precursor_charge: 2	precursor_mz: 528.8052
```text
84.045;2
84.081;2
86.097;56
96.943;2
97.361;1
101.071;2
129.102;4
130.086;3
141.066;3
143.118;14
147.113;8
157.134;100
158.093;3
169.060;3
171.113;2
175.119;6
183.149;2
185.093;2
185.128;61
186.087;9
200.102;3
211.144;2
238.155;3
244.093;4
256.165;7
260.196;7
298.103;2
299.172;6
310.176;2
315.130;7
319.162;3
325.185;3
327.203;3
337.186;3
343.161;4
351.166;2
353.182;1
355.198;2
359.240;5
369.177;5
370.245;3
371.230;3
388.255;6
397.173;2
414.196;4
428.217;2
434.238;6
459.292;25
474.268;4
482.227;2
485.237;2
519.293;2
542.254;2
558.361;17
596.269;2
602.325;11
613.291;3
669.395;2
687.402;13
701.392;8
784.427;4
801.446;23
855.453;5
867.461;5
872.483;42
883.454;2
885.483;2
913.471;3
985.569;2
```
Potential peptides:
1. ALANEVAQLK [high, 99%]
Monoisotopic mass: 1055.5975 Da | Explained intensity: 81% | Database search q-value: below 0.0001 | Organism: Paracoccus denitrificans | Stretches of unproven order: none
Fragment ions:
y1: 147.113
y2: 260.196
y3: 388.255
y4: 459.292
y5: 558.361
y6: 687.402
y7: 801.446
y8: 872.483
y9: 985.569
b2: 185.128
b3: 256.165
y1-H2O: 129.102
y1-NH3: 130.086
y3-H2O: 370.245
y3-NH3: 371.230
y6-H2O: 669.395
y8-NH3: 855.453
b3-H2O: 238.155
b4-NH3: 353.182
b5-NH3: 482.227
a2: 157.134
internal VA-CO: 143.118
internal AN-CO: 158.093
internal VA: 171.113
internal AN: 186.087
internal AQ: 200.102
internal NE: 244.093
internal LAN: 299.172
internal ANE: 315.130
internal NEV: 343.161
internal ANEV: 414.196
immonium E-H2O: 84.045
immonium K-NH3: 84.081
immonium L/I: 86.097
immonium Q: 101.071

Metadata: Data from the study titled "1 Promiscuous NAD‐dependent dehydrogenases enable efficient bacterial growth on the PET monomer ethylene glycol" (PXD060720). The origin of the sample is Paracoccus denitrificans SD1. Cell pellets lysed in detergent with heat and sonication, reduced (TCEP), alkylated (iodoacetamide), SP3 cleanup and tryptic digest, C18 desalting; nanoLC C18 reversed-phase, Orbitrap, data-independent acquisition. Experimental condition: material: cells. For digestion, trypsin was used. The fragmentation method was HCD, and the measurements were made on Orbitrap Exploris 480.